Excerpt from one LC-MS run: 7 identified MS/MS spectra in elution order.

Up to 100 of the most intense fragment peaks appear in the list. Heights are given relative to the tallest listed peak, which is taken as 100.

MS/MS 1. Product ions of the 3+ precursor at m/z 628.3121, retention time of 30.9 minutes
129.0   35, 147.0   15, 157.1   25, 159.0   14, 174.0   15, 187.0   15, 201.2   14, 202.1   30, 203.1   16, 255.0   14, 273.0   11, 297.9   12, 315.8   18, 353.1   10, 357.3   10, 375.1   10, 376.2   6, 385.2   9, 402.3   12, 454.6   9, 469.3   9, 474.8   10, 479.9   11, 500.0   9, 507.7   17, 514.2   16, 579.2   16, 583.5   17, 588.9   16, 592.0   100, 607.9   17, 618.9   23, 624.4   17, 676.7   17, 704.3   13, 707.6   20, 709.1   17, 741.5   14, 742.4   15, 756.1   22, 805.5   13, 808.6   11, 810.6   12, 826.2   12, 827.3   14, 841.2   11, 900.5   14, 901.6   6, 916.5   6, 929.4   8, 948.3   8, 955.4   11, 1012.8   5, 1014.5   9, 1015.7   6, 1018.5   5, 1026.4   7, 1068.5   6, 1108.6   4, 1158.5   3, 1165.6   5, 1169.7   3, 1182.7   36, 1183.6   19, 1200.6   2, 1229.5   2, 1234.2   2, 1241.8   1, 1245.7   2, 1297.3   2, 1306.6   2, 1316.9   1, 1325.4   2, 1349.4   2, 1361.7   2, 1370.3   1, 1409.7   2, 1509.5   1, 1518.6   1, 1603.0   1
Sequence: NSAEEGLPANSALDNRPK (99%)
Molecular formula: C77H127N25O30 | Matched intensity: 41% | Bonds covered: 8 of 17 | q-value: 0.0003 | Protein's organism: Mus musculus
Annotation: 129.0 = y1-H2O+; 147.0 = y1+; 202.1 = b2+; 273.0 = b3+; 385.2 = b4-NH3+; 402.3 = b4+; 507.7 = y9++; 514.2 = b5-NH3+ or y4+; 592.0 = y11++; 618.9 = b13-H2O++; 741.5 = y14++; 742.4 = y6+; 900.5 = y8+; 901.6 = y8+ M+1; 1014.5 = y9+; 1068.5 = y10-NH3+; 1165.6 = y11-NH3+; 1182.7 = y11+; 1183.6 = y11+ M+1

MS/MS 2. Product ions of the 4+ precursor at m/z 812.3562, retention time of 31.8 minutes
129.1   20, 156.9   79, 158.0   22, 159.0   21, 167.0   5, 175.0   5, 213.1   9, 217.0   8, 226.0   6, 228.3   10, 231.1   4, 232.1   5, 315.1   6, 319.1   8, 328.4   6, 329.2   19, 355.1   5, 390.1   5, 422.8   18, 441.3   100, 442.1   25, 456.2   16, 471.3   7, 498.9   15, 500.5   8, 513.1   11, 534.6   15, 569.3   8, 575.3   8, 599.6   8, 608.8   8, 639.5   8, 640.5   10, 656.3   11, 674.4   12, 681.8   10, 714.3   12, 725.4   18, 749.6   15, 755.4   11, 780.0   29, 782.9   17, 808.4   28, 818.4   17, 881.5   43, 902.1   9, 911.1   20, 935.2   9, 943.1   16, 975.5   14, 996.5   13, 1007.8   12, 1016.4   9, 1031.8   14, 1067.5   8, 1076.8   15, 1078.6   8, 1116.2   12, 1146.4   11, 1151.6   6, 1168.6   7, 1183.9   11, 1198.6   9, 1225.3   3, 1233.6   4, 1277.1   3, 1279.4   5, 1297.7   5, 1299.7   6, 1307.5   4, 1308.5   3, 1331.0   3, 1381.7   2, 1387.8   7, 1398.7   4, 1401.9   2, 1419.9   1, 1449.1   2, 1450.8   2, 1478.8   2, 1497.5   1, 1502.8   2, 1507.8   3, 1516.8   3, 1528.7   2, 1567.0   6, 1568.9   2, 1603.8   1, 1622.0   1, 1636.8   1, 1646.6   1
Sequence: DAKEMQDKAESESDGQAEETADPQSLHSGR (99%)
Molecular formula: C128H204N40O57S | Matched intensity: 53% | Bonds covered: 22 of 29 | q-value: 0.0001 | Protein's organism: Mus musculus
Annotation: 156.9 = y1-H2O+; 175.0 = y1+; 232.1 = y2+; 315.1 = b3+; 319.1 = y3+; 441.3 = y8++; 456.2 = y4+; 498.9 = y9++; 534.6 = y10++; 569.3 = y5+; 575.3 = b5+; 656.3 = y6+; 681.8 = b12++; 725.4 = b13++; 749.6 = y14++; 782.9 = b14++; 818.4 = b7+; 881.5 = y8+; 902.1 = b17-H2O++; 911.1 = b17++; 935.2 = y26+++; 943.1 = y18++; 975.5 = b18++; 996.5 = y9+; 1007.8 = y19++; 1067.5 = y10+; 1146.4 = b10+; 1168.6 = y11+; 1183.9 = b22++; 1233.6 = b11+; 1297.7 = y12+

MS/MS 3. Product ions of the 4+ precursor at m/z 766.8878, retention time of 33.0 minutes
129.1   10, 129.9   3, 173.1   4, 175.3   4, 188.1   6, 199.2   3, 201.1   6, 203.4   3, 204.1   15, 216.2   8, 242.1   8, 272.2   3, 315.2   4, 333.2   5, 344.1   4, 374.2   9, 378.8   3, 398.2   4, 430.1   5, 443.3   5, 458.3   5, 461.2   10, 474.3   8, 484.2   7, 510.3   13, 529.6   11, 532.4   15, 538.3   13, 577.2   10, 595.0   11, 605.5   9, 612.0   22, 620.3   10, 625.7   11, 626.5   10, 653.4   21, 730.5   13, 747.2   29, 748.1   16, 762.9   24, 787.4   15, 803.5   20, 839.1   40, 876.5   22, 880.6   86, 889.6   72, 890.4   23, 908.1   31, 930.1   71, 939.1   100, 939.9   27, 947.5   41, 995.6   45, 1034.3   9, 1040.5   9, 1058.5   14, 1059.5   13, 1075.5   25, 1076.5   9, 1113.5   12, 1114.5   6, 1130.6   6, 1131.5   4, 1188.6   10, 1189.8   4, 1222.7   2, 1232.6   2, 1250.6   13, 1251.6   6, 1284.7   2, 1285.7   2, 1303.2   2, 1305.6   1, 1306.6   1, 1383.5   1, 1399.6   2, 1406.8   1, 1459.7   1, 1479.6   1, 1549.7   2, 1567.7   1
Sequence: RALSQAGEATAGHPEEATVIQAESQAKEGK (99%)
Molecular formula: C127H210N40O48 | Matched intensity: 66% | Bonds covered: 15 of 29 | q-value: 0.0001 | Protein's organism: Mus musculus
Annotation: 129.1 = a1+ or y1-H2O+; 204.1 = y2+; 315.2 = y3-H2O+; 333.2 = y3+; 374.2 = y7++; 443.3 = y4-H2O+; 461.2 = y4+; 474.3 = y9++; 532.4 = y5+; 538.3 = b5-H2O+ or y10++; 595.0 = y11++; 803.5 = b16++; 839.1 = b17++; 876.5 = y8+; 880.6 = b18-H2O++; 889.6 = b18++; 908.1 = y17++; 930.1 = b19-H2O++; 939.1 = b19++; 947.5 = y9+; 995.6 = b20++; 1040.5 = y20++; 1058.5 = y10-NH3+; 1075.5 = y10+; 1076.5 = y10+ M+1; 1113.5 = b12+; 1114.5 = b12+ M+1; 1188.6 = y11+; 1189.8 = y11+ M+1; 1222.7 = a13+; 1232.6 = b13-H2O+; 1250.6 = b13+; 1251.6 = b13+ M+1

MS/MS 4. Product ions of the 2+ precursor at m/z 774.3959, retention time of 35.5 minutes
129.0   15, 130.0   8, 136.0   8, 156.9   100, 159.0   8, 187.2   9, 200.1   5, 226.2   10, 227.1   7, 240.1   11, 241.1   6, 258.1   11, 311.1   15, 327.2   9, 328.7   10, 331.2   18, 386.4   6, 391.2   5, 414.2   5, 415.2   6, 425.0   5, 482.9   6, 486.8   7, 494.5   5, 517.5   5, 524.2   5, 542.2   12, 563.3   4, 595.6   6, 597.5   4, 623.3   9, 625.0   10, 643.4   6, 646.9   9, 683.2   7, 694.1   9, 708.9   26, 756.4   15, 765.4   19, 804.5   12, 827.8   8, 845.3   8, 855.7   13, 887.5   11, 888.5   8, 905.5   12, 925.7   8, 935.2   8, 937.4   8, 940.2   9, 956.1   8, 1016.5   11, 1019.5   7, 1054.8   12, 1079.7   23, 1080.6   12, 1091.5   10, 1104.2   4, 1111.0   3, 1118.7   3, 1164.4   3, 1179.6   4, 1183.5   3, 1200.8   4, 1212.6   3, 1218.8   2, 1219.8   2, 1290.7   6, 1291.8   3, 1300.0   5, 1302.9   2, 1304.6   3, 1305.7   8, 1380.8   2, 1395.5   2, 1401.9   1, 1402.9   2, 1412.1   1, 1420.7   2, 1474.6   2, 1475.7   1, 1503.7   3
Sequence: EQAQWTPTKFPSK (98%)
Molecular formula: C71H106N18O21 | Matched intensity: 23% | Bonds covered: 5 of 12 | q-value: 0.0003 | Protein's organism: Mus musculus
Annotation: 129.0 = y1-H2O+; 159.0 = imm(W); 240.1 = b2-H2O+; 258.1 = b2+; 311.1 = b3-H2O+; 331.2 = y3+; 643.4 = b5+; 765.4 = prec-H2O++; 804.5 = y7+; 887.5 = y8-H2O+; 905.5 = y8+; 1091.5 = y9+; 1290.7 = y11+; 1291.8 = y11+ M+1

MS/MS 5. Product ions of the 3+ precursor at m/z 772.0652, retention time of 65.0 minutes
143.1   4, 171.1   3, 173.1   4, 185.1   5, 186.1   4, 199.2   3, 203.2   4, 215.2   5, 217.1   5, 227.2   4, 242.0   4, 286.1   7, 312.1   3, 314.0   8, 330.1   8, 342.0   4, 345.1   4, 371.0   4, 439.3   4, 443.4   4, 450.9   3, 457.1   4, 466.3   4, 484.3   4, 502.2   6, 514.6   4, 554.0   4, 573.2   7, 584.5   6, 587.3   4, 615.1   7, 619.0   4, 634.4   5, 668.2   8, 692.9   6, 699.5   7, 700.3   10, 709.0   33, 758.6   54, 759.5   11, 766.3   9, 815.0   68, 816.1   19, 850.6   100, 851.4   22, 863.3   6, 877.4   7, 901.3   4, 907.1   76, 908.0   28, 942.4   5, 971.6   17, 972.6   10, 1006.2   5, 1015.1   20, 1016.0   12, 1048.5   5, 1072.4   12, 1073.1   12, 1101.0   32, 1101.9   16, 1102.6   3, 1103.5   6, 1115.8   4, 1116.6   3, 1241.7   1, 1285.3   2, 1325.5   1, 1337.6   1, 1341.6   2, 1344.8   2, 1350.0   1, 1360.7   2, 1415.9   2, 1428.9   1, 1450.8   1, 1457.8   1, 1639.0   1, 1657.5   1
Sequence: LGDSELALVCSQRPASLSQSPR (90%)
Molecular formula: C96H164N30O34S | Matched intensity: 60% | Bonds covered: 10 of 21 | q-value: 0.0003 | Protein's organism: Mus musculus
Annotation: 143.1 = a2+; 171.1 = b2+; 286.1 = b3+; 484.3 = b5-H2O+; 502.2 = b5+; 587.3 = a6+; 615.1 = b6+; 668.2 = b7-H2O+; 700.3 = y13-NH3++ or y13-H2O++; 709.0 = y13++; 758.6 = y14++; 766.3 = prec-H2O+++; 815.0 = y15++; 850.6 = y16++; 907.1 = y17++; 942.4 = y9+; 971.6 = y18++; 1015.1 = y19++; 1072.4 = y20++; 1101.0 = y21++

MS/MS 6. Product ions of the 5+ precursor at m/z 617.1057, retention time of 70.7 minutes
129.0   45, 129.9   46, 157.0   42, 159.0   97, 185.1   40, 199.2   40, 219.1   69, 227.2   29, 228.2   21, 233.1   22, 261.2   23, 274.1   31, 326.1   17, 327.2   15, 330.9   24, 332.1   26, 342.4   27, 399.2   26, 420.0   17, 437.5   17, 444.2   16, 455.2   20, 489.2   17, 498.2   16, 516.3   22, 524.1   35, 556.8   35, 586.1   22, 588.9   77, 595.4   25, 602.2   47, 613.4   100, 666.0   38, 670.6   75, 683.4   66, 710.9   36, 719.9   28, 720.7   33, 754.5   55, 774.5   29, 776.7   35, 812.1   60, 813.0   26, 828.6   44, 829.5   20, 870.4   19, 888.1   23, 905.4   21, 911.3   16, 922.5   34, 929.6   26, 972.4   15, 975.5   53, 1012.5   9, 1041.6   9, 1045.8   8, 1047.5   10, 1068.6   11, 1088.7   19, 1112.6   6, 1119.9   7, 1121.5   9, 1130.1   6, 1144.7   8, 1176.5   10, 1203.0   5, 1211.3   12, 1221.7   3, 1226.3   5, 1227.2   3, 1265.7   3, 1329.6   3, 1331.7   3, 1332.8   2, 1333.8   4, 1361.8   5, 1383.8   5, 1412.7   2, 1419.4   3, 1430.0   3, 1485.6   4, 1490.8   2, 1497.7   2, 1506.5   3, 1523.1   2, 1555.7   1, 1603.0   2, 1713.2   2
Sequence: KKNPFEESSEPWDSSMNLFSKPIEVR (99%)
Molecular formula: C137H209N35O44S | Matched intensity: 43% | Bonds covered: 16 of 25 | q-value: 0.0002 | Protein's organism: Mus musculus
Annotation: 129.0 = b2++; 157.0 = y1-H2O+; 159.0 = imm(W); 274.1 = y2+; 437.5 = b7++; 498.2 = y4-H2O+; 516.3 = y4+; 524.1 = b9++; 588.9 = b10++; 595.4 = y5-H2O+; 602.2 = y10++; 613.4 = y5+; 710.9 = y12++; 754.5 = y13++; 812.1 = y14++; 828.6 = y7+; 829.5 = y7+ M+1; 905.4 = y15++; 975.5 = y8+; 1047.5 = b9+; 1088.7 = y9+; 1176.5 = b10+; 1226.3 = b21-H2O++; 1333.8 = y11+

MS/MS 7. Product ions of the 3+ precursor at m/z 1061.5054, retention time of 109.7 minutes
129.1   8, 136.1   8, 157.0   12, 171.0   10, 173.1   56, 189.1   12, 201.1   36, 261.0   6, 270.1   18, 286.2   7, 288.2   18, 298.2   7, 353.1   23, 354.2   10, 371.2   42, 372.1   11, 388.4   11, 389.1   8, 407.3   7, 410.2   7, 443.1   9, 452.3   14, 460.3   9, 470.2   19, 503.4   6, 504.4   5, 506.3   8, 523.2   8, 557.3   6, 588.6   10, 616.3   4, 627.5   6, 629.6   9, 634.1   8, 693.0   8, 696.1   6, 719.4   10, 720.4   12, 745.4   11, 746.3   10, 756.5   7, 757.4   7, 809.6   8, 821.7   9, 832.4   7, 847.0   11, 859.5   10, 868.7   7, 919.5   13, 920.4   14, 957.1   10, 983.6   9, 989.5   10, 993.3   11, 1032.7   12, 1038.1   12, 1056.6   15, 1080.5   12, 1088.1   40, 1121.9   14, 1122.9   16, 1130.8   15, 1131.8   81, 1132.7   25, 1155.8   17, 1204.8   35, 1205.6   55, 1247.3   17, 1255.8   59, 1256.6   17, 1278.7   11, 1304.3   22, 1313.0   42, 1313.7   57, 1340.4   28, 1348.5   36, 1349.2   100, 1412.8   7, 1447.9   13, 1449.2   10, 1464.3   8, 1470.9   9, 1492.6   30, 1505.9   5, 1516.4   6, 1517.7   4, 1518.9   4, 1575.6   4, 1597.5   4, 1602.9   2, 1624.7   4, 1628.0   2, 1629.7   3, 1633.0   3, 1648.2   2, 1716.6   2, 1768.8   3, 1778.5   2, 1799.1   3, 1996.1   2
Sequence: SISTVADTFSGNEQNDAHEFLSLCLDQLK (99%)
Molecular formula: C136H212N36O50S | Matched intensity: 27% | Bonds covered: 13 of 28 | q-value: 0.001 | Protein's organism: Mus musculus
Annotation: 129.1 = y1-H2O+; 173.1 = a2+; 201.1 = b2+; 270.1 = b3-H2O+; 288.2 = b3+; 371.2 = b4-H2O+ or y3-NH3+; 388.4 = y3+; 460.3 = y8++ or a5+; 470.2 = b5-H2O+; 503.4 = y4+; 616.3 = y5+; 719.4 = y6+; 832.4 = y7+; 919.5 = y8+; 1032.7 = y9+; 1130.8 = y20++; 1204.8 = y21++; 1313.0 = y23++; 1348.5 = y24++

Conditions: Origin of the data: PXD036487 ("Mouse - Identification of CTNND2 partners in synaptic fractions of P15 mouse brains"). Derived from Mus musculus. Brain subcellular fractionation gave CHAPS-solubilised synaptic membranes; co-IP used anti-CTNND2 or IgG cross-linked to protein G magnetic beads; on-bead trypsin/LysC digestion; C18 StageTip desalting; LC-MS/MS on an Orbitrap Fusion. Experimental condition: strain: Swiss; material: brain synaptic membrane fraction; time: postnatal day 15. Proteins were subjected to digestion with trypsin. Spectra were recorded on Orbitrap Fusion using HCD fragmentation. Low-resolution MS/MS; allow 0.5 m/z on fragment masses.